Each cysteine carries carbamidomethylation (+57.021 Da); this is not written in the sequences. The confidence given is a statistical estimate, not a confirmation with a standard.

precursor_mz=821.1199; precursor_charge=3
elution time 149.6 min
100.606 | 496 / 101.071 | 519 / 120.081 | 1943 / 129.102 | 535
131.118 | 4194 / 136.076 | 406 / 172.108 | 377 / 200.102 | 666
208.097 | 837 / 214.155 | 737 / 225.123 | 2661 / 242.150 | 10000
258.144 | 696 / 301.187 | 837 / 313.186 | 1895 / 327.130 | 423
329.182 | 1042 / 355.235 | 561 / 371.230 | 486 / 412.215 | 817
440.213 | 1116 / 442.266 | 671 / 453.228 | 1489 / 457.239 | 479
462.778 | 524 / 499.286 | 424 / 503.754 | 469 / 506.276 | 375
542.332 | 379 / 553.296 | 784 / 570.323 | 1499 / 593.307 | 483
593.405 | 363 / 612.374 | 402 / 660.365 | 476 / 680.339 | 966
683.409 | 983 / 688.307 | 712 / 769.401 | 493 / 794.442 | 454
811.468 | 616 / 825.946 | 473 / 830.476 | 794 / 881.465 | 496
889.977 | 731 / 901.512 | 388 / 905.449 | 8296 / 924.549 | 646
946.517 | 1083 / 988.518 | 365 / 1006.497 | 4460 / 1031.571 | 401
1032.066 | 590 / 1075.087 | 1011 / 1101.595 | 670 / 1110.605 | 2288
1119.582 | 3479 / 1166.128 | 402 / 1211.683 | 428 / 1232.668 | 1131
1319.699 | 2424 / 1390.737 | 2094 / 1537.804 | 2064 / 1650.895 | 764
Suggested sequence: IQASGILQLFASLLTPQSSCKAK [99%]
Chemical formula: C109H185N29O33S
Precursor error: -1.3 ppm
Matched intensity: 84%
Bond coverage: 17 of 22
From protein: Rap1 GTPase-GDP dissociation stimulator 1 (RAP1GDS1, P52306)
Measured neutral mass: 2460.338 Da
Stretches of unproven order: I1-Q2, P16-Q17, C20-K23
Fragment annotation: 101.07 imm(Q) | 120.08 imm(F) | 129.10 y1-H2O | 172.11 internal QA-CO | 200.10 internal QA | 214.16 a2 | 225.12 b2-NH3 | 242.15 b2 | 258.14 internal SGI | 313.19 b3 | 329.18 internal ASGI | 355.24 internal ILQ | 371.23 internal SGIL | 440.21 b5-NH3 | 453.23 y8^2 | 457.24 b5 | 503.75 y9^2 | 506.28 y4 | 542.33 a6 | 553.30 b6-NH3 | 570.32 b6 | 593.31 y5 | 680.34 y6 | 683.41 b7 | 688.31 internal PQSSCK | 769.40 y14^2 | 794.44 b8-NH3 | 811.47 b8 | 825.95 y15^2 | 881.47 y16-NH3^2 | 889.98 y16^2 | 905.45 y8 | 924.55 b9 | 946.52 y17^2 | 1006.50 y9 | 1031.57 y19^2 | 1032.07 y19^2 isotope | 1075.09 y20^2 | 1101.60 y21-H2O^2 | 1110.61 y21^2 | 1119.58 y10 | 1166.13 y22-NH3^2 | 1211.68 b12-H2O | 1232.67 y11 | 1319.70 y12 | 1390.74 y13 | 1537.80 y14 | 1650.90 y15

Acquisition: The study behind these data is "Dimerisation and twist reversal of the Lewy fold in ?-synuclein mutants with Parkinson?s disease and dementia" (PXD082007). The material is from Homo sapiens. Peptides were generated by digestion with trypsin. Precursor fragmentation: HCD.